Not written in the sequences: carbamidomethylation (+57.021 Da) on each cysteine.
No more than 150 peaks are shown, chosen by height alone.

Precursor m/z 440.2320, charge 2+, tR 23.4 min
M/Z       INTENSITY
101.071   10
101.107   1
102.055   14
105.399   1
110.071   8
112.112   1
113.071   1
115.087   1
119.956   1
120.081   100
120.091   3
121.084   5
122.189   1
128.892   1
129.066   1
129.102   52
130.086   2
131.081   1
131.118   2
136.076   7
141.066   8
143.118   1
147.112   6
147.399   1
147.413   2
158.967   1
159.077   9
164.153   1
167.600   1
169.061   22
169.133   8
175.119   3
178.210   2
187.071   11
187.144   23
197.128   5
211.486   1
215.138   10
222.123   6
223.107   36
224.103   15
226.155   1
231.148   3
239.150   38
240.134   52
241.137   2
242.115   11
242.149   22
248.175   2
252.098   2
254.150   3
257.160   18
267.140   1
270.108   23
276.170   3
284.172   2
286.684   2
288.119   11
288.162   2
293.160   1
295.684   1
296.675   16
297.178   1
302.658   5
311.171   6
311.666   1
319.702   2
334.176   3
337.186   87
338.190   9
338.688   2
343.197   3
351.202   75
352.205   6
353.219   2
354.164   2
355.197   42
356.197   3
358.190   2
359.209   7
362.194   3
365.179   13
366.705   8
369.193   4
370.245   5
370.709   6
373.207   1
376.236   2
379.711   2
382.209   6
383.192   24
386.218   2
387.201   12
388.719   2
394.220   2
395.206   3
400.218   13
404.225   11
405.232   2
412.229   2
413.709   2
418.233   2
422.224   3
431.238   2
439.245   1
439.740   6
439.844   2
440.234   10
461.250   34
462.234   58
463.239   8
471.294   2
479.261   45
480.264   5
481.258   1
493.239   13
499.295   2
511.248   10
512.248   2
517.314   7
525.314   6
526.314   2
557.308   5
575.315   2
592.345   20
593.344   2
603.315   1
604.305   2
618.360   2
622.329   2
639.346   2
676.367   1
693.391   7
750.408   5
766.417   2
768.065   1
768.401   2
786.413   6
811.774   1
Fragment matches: 223.11 is y2+ +FG | 351.20 is y3+ +K | 479.26 is y4+ +Q | 240.13 is y4++ | 592.35 is y5+ +L | 296.68 is y5++ | 693.39 is y6+ +T | 750.41 is y7+ +G | 187.07 is b2+ +EG | 288.12 is b3+ +T | 334.18 is y3-NH3+ | 461.25 is y4-H2O+ | 462.23 is y4-NH3+ | 575.32 is y5-NH3+ | 288.16 is y5-NH3++ | 676.37 is y6-NH3+ | 366.71 is y7-H2O++ | 169.06 is b2-H2O+ | 270.11 is b3-H2O+ | 383.19 is b4-H2O+ | 511.25 is b5-H2O+ | 639.35 is b6-H2O+ | 786.41 is b7-H2O+ | 102.06 is a1+ | 159.08 is a2+ | 440.23 is precursor++ | 187.14 is int. TL-CO | 197.13 is int. TL-H2O | 215.14 is int. TL | 242.15 is int. LQ | 248.18 is int. KF-CO | 257.16 is int. QK | 276.17 is int. KF | 343.20 is int. TLQ | 370.25 is int. LQK | 400.22 is int. GTLQ | 404.23 is int. QKF | 471.29 is int. TLQK | 517.31 is int. LQKF | 101.07 is imm. Q | 101.11 is imm. K | 120.08 is imm. F | 121.08 is imm. F 13C | 297.18 is y5++ 13C | 352.21 is y3+ 13C | 405.23 is int. QKF 13C | 463.24 is y4-NH3+ 13C | 480.26 is y4+ 13C | 512.25 is b5-H2O+ 13C | 593.34 is y5+ 13C
Candidate sequences:
#1 EGTLQKFG (confident)
Precursor error: -0.4 ppm
Intensity explained: 61%
Cleavages seen: 6 of 7
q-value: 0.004
Neutral mass: 878.449 Da
Specificity: one end was not made by the enzyme

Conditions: Experimental condition: run type: standard; material: synthetic tryptic peptide pool. Tandem mass spectra were obtained on Orbitrap Fusion ETD by means of HCD fragmentation. These are synthetic peptides, not a digest.